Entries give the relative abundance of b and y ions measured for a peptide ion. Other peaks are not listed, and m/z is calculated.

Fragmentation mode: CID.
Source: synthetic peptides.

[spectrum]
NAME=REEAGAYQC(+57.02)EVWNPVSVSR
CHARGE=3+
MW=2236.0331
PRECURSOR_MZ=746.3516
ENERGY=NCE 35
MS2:
{243.619, 70} b4^2+
{262.151, 130} y2
{286.151, 10} b2
{322.690, 60} y6^2+
{361.219, 70} y3
{379.711, 60} y7^2+
{389.180, 40} b7^2+
{415.194, 40} b3
{448.251, 240} y4
{453.209, 40} b8^2+
{472.751, 150} y8^2+
{486.231, 40} b4
{522.285, 60} y9^2+
{533.225, 90} b9^2+
{543.252, 30} b5
{547.320, 60} y5
{586.807, 20} y10^2+
{597.746, 180} b10^2+
{614.289, 120} b6
{644.373, 749} y6
{647.280, 999} b11^2+
{666.822, 60} y11^2+
{730.851, 210} y12^2+
{740.320, 110} b12^2+
{758.416, 649} y7
{777.353, 90} b7
{797.341, 809} b13^2+
{812.383, 50} y13^2+
{845.868, 70} b14^2+
{847.901, 10} y14^2+
{876.412, 20} y15^2+
{895.402, 360} b15^2+
{905.411, 120} b8
{911.931, 30} y16^2+
{938.918, 170} b16^2+
{944.495, 859} y8
{988.452, 340} b17^2+
{1031.968, 120} b18^2+
{1043.563, 120} y9
{1065.442, 40} b9
{1172.606, 40} y10
{1194.484, 70} b10
{1293.553, 150} b11
{1332.636, 40} y11
{1479.632, 30} b12
{1593.675, 30} b13

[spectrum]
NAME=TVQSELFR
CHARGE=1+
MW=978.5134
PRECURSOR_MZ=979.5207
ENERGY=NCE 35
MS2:
{322.187, 60} y2
{329.182, 60} b3
{416.214, 90} b4
{435.271, 999} y3
{545.257, 180} b5
{564.314, 210} y4
{651.346, 320} y5
{658.341, 140} b6
{779.405, 190} y6
{805.409, 70} b7
{878.473, 250} y7

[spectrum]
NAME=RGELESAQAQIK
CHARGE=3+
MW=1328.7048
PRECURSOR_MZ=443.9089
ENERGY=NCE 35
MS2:
{147.113, 91} y1
{260.197, 114} y2
{293.153, 204} b5^2+
{294.179, 136} y5^2+
{329.698, 136} y6^2+
{336.669, 91} b6^2+
{343.172, 23} b3
{372.188, 227} b7^2+
{373.214, 454} y7^2+
{388.255, 159} y3
{436.217, 250} b8^2+
{437.735, 999} y8^2+
{456.257, 159} b4
{459.293, 454} y4
{471.736, 227} b9^2+
{535.765, 159} b10^2+
{585.299, 272} b5
{587.351, 749} y5
{592.307, 772} b11^2+
{658.388, 91} y6
{672.331, 159} b6
{743.368, 68} b7
{745.420, 182} y7

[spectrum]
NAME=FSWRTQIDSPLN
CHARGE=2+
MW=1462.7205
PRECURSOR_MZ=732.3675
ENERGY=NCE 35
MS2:
{246.145, 24} y2
{343.198, 333} y3
{430.230, 214} y4
{517.756, 71} b8^2+
{522.278, 24} y9^2+
{545.257, 95} y5
{561.272, 71} b9^2+
{577.288, 119} b4
{609.799, 380} b10^2+
{615.317, 143} y10^2+
{658.341, 262} y6
{666.341, 999} b11^2+
{678.336, 143} b5
{786.399, 48} y7
{806.394, 285} b6
{887.447, 95} y8
{919.478, 547} b7
{1034.505, 642} b8
{1043.548, 71} y9
{1121.537, 856} b9
{1218.590, 48} b10
{1229.627, 48} y10
{1331.674, 24} b11

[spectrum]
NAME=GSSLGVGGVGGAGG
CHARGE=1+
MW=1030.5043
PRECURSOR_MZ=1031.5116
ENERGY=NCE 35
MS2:
{417.209, 40} y6
{474.231, 150} y7
{531.252, 360} y8
{558.288, 20} b7
{615.310, 70} b8
{630.321, 300} y9
{687.342, 20} y10
{714.378, 300} b9
{771.400, 160} b10
{800.426, 60} y11
{828.421, 170} b11
{899.458, 559} b12
{956.480, 999} b13
{974.490, 30} y13